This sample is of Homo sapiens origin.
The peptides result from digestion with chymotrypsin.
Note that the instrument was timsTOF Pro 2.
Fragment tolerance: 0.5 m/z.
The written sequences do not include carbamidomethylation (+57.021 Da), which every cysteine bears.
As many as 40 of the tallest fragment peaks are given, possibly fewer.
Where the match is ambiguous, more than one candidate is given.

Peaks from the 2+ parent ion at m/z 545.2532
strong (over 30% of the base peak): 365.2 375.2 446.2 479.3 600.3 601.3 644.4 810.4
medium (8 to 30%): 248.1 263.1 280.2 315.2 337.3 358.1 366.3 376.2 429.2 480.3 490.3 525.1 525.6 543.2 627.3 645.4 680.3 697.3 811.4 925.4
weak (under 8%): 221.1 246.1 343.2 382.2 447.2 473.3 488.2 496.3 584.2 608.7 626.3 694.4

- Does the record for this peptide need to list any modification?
  None to report.

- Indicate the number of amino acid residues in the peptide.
  Residue count: 10.

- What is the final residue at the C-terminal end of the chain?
  Residue: phenylalanine (F).

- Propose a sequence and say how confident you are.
  MNEAPGPINF
Estimated confidence: almost certain, 99%

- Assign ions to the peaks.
  246.1 b2, 263.1 y2-NH3, 280.2 y2, 358.1 b3-NH3, 375.2 b3, 429.2 b4-NH3, 446.2 b4, 447.2 b4 M+1, 473.3 y4-NH3, 490.3 y4, 525.1 b5-H2O, 543.2 b5, 600.3 b6, 601.3 b6 M+1, 626.3 y6-H2O, 627.3 y6-NH3, 644.4 y6, 645.4 y6 M+1, 680.3 b7-NH3, 697.3 b7, 810.4 b8, 811.4 b8 M+1

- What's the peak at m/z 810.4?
  For m/z 810.4, the assignment is b8: the first 8 residues (MNEAPGPI), charge 1+.

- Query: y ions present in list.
  y2, y4 and y6.

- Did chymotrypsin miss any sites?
  Missed cleavages: none.

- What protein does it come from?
  Myosin regulatory light chain 12A (MYL12A, P19105), residues 73 to 82; the same sequence is also encoded elsewhere (other genes: 1).